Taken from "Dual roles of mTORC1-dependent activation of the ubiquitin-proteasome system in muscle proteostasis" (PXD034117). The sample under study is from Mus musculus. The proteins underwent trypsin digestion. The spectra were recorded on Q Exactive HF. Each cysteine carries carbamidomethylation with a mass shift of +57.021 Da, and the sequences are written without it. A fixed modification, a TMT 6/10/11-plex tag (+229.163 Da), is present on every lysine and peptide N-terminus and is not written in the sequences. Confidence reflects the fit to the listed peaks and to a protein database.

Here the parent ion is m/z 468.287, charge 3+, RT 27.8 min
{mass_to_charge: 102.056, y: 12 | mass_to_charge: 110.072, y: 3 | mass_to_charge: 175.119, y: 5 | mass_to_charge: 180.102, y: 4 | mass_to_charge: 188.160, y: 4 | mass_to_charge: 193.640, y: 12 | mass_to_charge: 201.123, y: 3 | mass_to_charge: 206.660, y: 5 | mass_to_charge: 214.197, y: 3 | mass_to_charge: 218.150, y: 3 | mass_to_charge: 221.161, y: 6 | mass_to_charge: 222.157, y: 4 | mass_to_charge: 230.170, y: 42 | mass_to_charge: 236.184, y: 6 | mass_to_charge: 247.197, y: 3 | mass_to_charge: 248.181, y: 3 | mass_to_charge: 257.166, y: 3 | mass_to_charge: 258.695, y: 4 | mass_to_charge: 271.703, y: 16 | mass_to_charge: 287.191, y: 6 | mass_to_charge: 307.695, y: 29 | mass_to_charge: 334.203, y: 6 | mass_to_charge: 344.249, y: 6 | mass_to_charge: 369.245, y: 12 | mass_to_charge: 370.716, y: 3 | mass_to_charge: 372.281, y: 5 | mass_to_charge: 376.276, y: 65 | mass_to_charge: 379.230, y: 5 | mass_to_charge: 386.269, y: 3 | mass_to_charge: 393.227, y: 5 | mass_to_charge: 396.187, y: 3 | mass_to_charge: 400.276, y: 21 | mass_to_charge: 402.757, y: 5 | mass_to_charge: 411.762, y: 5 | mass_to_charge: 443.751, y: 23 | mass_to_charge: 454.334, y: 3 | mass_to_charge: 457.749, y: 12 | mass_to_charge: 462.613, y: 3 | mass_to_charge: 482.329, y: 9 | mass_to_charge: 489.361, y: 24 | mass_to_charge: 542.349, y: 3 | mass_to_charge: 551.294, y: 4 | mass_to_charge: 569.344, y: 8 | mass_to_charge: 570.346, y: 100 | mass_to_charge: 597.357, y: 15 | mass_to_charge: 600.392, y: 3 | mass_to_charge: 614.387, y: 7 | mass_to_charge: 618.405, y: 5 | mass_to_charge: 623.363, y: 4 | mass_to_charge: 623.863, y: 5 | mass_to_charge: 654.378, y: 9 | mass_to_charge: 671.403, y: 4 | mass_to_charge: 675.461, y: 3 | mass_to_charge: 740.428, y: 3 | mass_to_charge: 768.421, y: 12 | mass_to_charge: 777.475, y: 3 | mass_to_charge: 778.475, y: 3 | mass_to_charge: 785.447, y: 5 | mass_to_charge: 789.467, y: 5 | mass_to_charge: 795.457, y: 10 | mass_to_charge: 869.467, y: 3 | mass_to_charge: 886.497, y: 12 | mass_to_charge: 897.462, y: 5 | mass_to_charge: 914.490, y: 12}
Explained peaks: 102.056 is imm E, 193.640 is b1^2, 230.170 is whole tag, 307.695 is b3^2, 376.276 is y1, 386.269 is b1, 393.227 is b5^2, 457.749 is b6^2, 462.613 is parent-NH3^3, 482.329 is b2-NH3, 489.361 is y2, 597.357 is b3-NH3, 600.392 is y3-H2O, 614.387 is b3, 618.405 is y3, 654.378 is b4-NH3, 671.403 is b4, 768.421 is b5-NH3, 785.447 is b5, 789.467 is y5, 886.497 is a6, 897.462 is b6-NH3, 914.490 is b6
Sequence: RLDGNEIK
Posterior probability: 0.99
Other possibilities: n/a
Mods: only the fixed ones | Theoretical neutral mass: 1401.8346 Da | Intensity explained: 49% | Bond coverage: 6 of 7 | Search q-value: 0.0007 | Observed mass: 1401.839 Da | Stretches of unproven order: L2-D3